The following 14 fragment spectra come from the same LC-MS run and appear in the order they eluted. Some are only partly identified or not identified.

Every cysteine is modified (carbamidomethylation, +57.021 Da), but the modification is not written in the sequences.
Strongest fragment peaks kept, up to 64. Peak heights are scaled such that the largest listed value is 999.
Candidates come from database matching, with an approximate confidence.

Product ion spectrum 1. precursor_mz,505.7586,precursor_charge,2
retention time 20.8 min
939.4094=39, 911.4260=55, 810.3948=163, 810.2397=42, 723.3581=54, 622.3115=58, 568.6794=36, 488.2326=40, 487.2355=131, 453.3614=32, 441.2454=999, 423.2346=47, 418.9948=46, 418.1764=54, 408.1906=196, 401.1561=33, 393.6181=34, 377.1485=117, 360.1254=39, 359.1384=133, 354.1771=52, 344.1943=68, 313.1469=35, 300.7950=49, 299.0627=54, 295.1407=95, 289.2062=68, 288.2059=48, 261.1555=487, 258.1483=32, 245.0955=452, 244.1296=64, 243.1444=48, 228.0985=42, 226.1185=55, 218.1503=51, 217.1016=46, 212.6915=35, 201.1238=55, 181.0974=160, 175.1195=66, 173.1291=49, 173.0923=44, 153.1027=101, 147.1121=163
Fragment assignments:
y1 +R	175.1195
y6	622.3115
y7 +T	723.3581
y8 +S	810.3948
y9 +T	911.4260
b2 +VT	201.1238
a2	173.1291
Sequence: VTSTGTSTTR [favoured, 80%]

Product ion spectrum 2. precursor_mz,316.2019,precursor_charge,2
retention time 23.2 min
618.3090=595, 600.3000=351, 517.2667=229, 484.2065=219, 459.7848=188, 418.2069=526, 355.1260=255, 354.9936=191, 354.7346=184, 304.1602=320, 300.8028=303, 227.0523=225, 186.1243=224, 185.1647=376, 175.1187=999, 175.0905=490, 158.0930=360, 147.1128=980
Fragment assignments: no assignments
Sequence: no confident match

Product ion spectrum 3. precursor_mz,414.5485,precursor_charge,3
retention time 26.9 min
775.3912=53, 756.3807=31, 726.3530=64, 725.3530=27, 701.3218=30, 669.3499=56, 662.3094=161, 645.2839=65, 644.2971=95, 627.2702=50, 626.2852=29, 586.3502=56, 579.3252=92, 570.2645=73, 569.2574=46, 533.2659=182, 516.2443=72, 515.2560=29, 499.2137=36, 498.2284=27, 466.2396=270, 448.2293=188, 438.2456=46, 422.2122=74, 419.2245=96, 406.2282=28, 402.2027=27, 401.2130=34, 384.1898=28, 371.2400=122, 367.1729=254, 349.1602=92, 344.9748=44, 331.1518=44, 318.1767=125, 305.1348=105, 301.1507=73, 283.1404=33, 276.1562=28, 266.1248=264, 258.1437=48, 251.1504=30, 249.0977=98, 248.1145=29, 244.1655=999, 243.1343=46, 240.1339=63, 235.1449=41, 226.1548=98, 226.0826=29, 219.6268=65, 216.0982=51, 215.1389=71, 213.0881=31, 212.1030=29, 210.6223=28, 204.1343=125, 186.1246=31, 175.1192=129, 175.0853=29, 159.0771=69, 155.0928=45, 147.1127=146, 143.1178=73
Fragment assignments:
y1 +K	147.1127
y2 +G	204.1343
y3 +N	318.1767
y4 +T	419.2245
y5 +N	533.2659
y6 +E	662.3094
y7 +L	775.3912
b2 +HQ	266.1248
b3 +T	367.1729
b4 +V	466.2396
b5 +L	579.3252
y2-H2O	186.1246
y3-NH3	301.1507
y4-H2O	401.2130
y5-H2O	515.2560
y5-NH3	516.2443
y6-H2O	644.2971
y6-NH3	645.2839
b2-H2O	248.1145
b2-NH3	249.0977
b3-H2O	349.1602
b3-H2O++	175.0853
b4-H2O	448.2293
a4	438.2456
LE-CO internal	215.1389
NT internal	216.0982
LE internal	243.1343
Sequence: HQTVLENTNGK at M+1 [probable, 90%]

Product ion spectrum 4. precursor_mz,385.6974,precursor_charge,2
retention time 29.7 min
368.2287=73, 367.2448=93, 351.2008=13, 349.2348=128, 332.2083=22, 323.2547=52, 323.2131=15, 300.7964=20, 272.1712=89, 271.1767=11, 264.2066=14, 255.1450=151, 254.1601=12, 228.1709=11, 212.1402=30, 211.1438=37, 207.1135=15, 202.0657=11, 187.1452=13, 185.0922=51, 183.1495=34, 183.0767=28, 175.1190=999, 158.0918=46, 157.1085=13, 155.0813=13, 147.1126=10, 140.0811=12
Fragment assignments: no assignments
Sequence: not identified

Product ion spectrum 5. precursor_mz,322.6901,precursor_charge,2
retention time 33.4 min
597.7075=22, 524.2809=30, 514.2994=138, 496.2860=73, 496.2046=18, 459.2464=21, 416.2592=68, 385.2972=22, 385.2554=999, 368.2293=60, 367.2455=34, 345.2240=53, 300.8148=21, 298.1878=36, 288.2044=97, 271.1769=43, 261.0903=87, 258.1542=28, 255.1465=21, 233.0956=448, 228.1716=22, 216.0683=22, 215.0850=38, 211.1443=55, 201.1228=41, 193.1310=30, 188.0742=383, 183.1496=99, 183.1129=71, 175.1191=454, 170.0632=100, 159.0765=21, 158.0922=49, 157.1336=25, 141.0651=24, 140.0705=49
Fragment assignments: no assignments
Sequence: no confident match

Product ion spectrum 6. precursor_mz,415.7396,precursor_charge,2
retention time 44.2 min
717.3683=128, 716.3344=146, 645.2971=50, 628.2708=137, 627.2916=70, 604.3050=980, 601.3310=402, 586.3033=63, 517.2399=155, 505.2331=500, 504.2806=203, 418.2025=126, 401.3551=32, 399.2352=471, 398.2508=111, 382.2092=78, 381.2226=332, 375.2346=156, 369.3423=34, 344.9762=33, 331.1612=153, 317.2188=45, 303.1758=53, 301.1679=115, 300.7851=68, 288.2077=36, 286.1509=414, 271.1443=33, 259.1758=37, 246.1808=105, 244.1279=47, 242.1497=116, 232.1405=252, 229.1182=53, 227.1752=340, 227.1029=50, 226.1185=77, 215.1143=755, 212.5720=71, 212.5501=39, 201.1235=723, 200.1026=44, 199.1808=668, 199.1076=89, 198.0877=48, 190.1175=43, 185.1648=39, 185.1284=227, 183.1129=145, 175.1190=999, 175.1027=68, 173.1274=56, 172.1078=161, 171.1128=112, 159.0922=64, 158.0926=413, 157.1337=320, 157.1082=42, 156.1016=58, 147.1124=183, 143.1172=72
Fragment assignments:
y1 +R	175.1190
y2 +G	232.1405
y4 +GE	418.2025
y5 +S	505.2331
y6 +V	604.3050
b2 +LL	227.1752
y1-H2O	157.1082
y1-NH3	158.0926
y2-NH3	215.1143
a2	199.1808
VSG-H2O internal	226.1185
VSG internal	244.1279
Sequence: LLVSGEGR [favoured, 70%]

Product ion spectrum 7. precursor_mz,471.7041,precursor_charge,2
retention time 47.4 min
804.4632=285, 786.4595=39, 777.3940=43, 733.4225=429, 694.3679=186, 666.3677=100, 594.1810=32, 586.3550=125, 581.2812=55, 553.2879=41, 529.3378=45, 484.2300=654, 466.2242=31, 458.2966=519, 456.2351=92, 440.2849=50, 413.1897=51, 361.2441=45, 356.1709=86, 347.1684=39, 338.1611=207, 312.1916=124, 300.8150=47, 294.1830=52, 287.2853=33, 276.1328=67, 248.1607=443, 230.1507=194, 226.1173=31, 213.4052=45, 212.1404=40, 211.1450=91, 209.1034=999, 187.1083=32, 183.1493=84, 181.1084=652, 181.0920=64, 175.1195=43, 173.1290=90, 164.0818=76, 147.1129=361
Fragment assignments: no assignments
Sequence: none found
Seems to contain ions of: HAFGAPLTK [z=2] - y1 147.1129, b2 209.1034, y2 248.1607, b3 356.1709, y3 361.2441, y4 458.2966, b5 484.2300, y5 529.3378, b6 581.2812, y6 586.3550, b7 694.3679, y7 733.4225, y8 804.4632

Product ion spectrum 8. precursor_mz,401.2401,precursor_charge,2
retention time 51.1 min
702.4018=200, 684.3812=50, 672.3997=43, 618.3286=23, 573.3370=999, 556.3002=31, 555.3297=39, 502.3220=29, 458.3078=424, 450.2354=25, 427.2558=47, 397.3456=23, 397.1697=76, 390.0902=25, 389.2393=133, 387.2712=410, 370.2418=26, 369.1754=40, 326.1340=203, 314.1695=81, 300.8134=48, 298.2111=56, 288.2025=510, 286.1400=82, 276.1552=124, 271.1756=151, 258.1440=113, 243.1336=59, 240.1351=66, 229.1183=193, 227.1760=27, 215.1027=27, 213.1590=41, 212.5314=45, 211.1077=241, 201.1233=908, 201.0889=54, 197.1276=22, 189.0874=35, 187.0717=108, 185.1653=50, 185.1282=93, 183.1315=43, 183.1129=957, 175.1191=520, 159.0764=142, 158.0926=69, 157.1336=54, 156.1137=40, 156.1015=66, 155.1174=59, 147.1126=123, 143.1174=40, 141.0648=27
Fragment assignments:
y1 +K	147.1126
y2 +E	276.1552
y3 +L	389.2393
y4 +I	502.3220
y6 +EA	702.4018
b2 +VE	229.1183
y2-H2O	258.1440
b2-H2O	211.1077
a2	201.1233
AIL internal	298.2111
EAI internal	314.1695
EAIL internal	427.2558
Sequence: VEAILEK [probable, 90%]

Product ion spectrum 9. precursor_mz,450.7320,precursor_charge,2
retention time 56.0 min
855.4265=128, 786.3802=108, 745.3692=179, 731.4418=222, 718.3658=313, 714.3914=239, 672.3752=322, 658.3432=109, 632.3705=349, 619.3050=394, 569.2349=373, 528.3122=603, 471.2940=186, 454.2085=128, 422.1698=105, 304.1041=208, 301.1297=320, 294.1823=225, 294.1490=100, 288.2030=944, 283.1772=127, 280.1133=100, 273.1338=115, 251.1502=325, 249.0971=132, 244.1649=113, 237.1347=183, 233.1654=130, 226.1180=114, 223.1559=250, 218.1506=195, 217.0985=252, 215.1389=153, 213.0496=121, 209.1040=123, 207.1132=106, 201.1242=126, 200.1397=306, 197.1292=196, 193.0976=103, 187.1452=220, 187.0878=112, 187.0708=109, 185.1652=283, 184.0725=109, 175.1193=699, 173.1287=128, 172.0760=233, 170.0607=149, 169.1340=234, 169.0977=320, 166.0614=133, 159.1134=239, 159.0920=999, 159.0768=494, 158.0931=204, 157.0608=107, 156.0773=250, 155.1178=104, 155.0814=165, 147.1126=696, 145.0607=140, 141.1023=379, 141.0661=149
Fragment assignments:
y1 +K	147.1126
y2 +A	218.1506
y5 +PGV	471.2940
y6 +G	528.3122
y7 +W	714.3914
b2 +DA	187.0708
y2-H2O	200.1397
y2-NH3	201.1242
a2	159.0768
immonium W	159.0920
Sequence: DAWGPGVAK [favoured, 80%]

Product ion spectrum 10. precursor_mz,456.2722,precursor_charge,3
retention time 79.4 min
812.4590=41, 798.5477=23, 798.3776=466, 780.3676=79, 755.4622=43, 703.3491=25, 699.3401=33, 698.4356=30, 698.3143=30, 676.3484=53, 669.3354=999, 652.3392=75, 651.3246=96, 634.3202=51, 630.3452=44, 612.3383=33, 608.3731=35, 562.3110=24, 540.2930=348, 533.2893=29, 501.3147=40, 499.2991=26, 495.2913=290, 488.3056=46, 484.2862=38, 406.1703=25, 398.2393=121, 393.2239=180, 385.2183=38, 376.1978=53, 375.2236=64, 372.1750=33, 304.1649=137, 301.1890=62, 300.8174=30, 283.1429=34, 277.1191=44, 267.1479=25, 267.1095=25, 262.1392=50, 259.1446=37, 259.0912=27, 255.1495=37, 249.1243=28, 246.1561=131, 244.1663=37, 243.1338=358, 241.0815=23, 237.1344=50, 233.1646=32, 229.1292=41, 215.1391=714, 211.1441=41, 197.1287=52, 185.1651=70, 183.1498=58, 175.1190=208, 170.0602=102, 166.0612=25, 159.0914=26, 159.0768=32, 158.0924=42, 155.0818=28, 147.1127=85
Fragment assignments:
y1 +K	147.1127
y2 +D	262.1392
y3 +L	375.2236
y4 +I	488.3056
y6 +PL	698.4356
y7 +G	755.4622
b3 +IRD	385.2183
b4 +V	484.2862
b5 +Q	612.3383
b6-NH3	652.3392
Sequence: IRDVQGPLILDK [probable, 90%]

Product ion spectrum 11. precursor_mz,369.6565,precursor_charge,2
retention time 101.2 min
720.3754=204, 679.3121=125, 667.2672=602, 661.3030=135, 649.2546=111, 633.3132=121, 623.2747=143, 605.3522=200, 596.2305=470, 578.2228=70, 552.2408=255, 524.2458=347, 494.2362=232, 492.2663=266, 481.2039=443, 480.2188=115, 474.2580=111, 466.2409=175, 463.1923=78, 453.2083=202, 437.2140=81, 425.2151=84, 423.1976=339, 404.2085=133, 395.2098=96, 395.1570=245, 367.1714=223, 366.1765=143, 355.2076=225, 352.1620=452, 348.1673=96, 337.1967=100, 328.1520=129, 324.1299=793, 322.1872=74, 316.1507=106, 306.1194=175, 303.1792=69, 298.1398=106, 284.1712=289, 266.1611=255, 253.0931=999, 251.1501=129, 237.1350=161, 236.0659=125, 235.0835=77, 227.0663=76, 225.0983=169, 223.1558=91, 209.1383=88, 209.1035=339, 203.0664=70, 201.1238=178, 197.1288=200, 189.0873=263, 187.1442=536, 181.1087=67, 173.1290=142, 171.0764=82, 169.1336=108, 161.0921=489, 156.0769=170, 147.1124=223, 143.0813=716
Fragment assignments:
y1 +K	147.1124
y5	596.2305
y6 +A	667.2672
b2 +AA	143.0813
y5-H2O	578.2228
y6-H2O	649.2546
Sequence: AASDSCK [uncertain, 40%]

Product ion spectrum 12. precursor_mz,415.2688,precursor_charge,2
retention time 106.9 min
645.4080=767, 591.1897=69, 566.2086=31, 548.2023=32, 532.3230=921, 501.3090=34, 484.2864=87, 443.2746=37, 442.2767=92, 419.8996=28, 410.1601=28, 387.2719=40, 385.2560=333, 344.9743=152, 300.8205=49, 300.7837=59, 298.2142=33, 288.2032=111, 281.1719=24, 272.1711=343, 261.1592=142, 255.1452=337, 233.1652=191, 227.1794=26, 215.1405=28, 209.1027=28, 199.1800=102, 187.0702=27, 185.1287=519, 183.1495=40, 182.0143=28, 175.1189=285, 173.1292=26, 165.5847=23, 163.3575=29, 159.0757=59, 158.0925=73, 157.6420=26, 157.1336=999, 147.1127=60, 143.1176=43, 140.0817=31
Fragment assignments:
y1 +R	175.1189
y2 +P	272.1711
y3 +I	385.2560
y4 +F	532.3230
y5 +L	645.4080
b2 +AL	185.1287
b3 +L	298.2142
y1-NH3	158.0925
y2-NH3	255.1452
a2	157.1336
LF-CO internal	233.1652
LF internal	261.1592
Sequence: ALLFIPR [favoured, 75%]

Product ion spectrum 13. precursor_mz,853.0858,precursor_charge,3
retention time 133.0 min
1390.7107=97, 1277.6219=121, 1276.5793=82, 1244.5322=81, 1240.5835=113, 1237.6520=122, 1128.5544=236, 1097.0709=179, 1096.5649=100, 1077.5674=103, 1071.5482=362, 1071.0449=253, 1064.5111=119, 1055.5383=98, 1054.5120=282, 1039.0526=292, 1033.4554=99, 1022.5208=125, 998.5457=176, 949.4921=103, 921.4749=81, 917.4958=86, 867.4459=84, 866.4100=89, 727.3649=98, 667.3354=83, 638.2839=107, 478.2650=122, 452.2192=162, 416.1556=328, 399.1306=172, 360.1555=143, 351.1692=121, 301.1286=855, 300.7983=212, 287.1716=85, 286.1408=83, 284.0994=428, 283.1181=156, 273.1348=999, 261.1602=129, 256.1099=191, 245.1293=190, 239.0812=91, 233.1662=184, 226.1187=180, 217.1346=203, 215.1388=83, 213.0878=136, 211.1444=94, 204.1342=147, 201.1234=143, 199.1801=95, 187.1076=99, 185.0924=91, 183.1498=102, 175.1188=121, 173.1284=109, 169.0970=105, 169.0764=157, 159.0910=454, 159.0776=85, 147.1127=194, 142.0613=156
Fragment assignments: no assignments
Sequence: unknown

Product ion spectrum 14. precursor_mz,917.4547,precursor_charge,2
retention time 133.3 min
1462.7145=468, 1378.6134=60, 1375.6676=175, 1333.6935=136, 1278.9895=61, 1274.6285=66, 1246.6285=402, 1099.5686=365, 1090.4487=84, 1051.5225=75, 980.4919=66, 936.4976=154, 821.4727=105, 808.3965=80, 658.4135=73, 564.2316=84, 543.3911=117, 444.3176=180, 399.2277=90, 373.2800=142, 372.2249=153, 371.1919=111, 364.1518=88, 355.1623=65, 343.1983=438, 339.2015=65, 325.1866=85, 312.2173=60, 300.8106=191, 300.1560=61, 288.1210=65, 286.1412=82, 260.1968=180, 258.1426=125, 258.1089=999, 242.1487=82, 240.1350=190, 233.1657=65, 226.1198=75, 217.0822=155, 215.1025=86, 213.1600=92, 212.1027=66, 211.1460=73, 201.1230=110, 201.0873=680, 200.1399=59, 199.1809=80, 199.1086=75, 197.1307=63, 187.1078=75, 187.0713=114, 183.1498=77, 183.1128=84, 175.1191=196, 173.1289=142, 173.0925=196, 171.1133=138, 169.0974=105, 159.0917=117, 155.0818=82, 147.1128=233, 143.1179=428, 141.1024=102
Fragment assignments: no assignments
Sequence: none found

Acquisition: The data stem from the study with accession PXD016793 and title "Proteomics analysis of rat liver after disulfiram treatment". Sample source (organism): Rattus norvegicus. Sample conditions: strain: Sprague-Dawley; material: liver; treatment: disulfiram; dose: 100 mg/kg body weight; medium: standard diet; time: 12 weeks. Cleavage enzyme: trypsin. Run on Q Exactive, fragmented with HCD.